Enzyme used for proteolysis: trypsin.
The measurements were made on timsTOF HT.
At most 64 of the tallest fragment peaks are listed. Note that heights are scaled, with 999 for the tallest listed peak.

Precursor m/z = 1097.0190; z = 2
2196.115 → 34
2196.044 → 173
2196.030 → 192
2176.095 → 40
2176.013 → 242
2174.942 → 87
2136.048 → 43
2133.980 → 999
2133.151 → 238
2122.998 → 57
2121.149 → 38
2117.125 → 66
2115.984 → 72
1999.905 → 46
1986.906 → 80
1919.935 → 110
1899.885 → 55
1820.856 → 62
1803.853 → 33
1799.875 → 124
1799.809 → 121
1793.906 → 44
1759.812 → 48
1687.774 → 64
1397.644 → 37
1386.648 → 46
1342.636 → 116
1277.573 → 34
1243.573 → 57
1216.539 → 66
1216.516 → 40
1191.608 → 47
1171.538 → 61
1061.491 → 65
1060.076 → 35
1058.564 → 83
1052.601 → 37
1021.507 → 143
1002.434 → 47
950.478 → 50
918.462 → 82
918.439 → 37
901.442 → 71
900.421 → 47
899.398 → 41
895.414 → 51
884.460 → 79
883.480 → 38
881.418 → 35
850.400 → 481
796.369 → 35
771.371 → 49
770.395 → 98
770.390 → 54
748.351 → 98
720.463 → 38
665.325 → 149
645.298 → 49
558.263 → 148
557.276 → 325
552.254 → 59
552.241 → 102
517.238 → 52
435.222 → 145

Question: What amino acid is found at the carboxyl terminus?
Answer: The residue is arginine (R).

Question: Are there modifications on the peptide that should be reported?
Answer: Negative.

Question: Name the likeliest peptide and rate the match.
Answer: SWVGSQNNEGIAVWIDFDR
Match confidence: 99%
Competing matches: none close

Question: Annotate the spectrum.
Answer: b5 at 517.238, y4 at 552.241, b6 at 645.298, y5 at 665.325, y7 at 950.478, b9 at 1002.434, y8 at 1021.507, y10 at 1191.608, b12 at 1243.573, b13 at 1342.636, y16-NH3 at 1803.853, y16 at 1820.856, y17 at 1919.935

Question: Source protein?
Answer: T9SS C-terminal target domain-containing protein (D1631_17415, A0A3M7TKL3), residues 1331 to 1349 (shared; other genes: 1).

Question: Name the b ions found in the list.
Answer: b5, b6, b9, b12 and b13.

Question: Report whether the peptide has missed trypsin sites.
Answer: No missed sites.

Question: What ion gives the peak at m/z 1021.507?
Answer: It is y8 at m/z 1021.507: the last 8 residues (AVWIDFDR), charge 1+.